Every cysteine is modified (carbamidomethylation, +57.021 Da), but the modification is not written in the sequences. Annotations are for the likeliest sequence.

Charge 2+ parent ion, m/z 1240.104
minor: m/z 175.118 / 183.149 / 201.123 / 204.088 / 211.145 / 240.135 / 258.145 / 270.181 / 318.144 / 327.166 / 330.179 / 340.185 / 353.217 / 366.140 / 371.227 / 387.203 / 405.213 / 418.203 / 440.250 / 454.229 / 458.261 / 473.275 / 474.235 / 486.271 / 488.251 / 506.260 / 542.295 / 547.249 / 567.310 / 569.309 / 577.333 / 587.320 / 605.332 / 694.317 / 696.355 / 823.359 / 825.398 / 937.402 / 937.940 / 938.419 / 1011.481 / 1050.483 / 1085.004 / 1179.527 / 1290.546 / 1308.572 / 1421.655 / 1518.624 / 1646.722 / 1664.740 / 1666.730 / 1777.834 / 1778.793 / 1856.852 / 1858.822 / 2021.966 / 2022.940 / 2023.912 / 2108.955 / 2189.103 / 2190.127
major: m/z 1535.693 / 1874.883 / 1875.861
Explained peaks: 1874.883 y(15) | 1535.693 y(12) | 937.402 y(7) | 1179.527 y(9) | 1308.572 y(10) | 1664.740 y(13) | 1050.483 y(8) | 1421.655 y(11) | 937.940 y(15)²⁺ | 694.317 y(5) | 587.320 b(6)-H2O | 2021.966 y(16) | 1856.852 y(15)-H2O | 1777.834 y(14) | 418.203 y(3) | 340.185 internal PLE | 371.227 b(4) | 823.359 y(6) | 547.249 y(4) | 2108.955 y(17) | 605.332 b(6) | 1011.481 y(16)²⁺ | 258.145 internal GVT | 577.333 a(6) | 353.217 b(4)-H2O | 454.229 internal PLEN | 567.310 internal PLENL | 201.123 internal VT | 458.261 b(5) | 440.250 b(5)-H2O | 175.118 y(1) | 696.355 internal PLENLE | 183.149 internal PL-CO | 211.145 internal PL | 1290.546 y(10)-H2O | 270.181 b(3) | 240.135 internal GVT-H2O | 1646.722 y(13)-H2O
ID: LGVTSFPLENLEEINEFENER [confident]
Modified residues: none
Formula: C109H167N27O39
Calculated mass: 2478.1914 Da
Bond coverage: 17 of 20
Species: Sordaria macrospora
Neutral mass: 2478.193 Da
Order not shown by the fragments: L1-V3, N19-E20

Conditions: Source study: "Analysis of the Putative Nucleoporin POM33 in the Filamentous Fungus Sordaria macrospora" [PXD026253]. Sample source (organism): Sordaria macrospora. Mycelium grown 3 d in liquid BMM; anti-TagRFP-T immunoprecipitation on Protein G Dynabeads; SDS-PAGE, lanes cut into 4 pieces, tryptic in-gel digestion, C18 StageTips; nanoLC C18 94 min gradient, Q Exactive HF, top10 HCD DDA; MaxQuant LFQ. Sample conditions: material: mycelium; medium: biomalt maize medium (BMM), liquid; time: 3 days growth; extract: anti-TagRFP-T pulldown, in-gel tryptic digest. The protein sample was treated with trypsin for digestion. MS used: Q Exactive HF. Multiply charged fragments may be listed at their singly charged m/z, since the data were charge-deconvoluted.